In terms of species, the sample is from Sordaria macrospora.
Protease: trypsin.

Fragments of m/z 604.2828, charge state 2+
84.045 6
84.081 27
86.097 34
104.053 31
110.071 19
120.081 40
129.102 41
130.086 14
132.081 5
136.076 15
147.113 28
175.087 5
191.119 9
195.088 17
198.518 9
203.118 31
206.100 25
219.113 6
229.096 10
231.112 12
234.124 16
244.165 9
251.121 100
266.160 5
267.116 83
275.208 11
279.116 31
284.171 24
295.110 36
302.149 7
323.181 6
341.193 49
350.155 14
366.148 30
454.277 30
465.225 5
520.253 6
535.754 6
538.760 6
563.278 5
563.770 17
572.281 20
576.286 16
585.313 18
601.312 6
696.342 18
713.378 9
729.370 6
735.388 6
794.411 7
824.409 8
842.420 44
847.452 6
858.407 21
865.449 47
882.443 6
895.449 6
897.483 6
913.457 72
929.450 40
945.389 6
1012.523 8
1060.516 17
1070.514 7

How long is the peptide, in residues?
Its length is 10 residues.

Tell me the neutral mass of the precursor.
That works out to 1206.551 Da: (m/z − 1.00728) × 2.

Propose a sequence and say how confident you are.
M[Oxidation]FAEQMIGHK
Confidence in the match: 99%

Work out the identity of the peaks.
  267.116 a2
  913.457 y8
  341.193 y3
  842.420 y7
  129.102 y1-H2O
  120.081 immonium F
  295.110 b2
  86.097 immonium L/I
  104.053 immonium M
  454.277 y4
  366.148 b3
  147.113 y1
  84.081 immonium K-NH3
  284.171 y2
  572.281 parent-CH4SO^2
  110.071 immonium H
  585.313 y5
  1060.516 y9
  195.088 int GH
  130.086 y1-NH3
  231.112 b2-CH4SO
  713.378 y6
  191.119 int FA-CO
  824.409 y7-H2O
  302.149 b3-CH4SO
  895.449 y8-H2O
  219.113 int FA
  323.181 y3-H2O
  84.045 immonium E-H2O
  266.160 y2-H2O

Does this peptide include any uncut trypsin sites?
No, none.

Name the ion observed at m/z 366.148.
m/z 366.148 is identified as b3, representing the first 3 residues (MFA), charge 1+.

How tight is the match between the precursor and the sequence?
Theory gives m/z 604.2836; the error is then -1.2 ppm.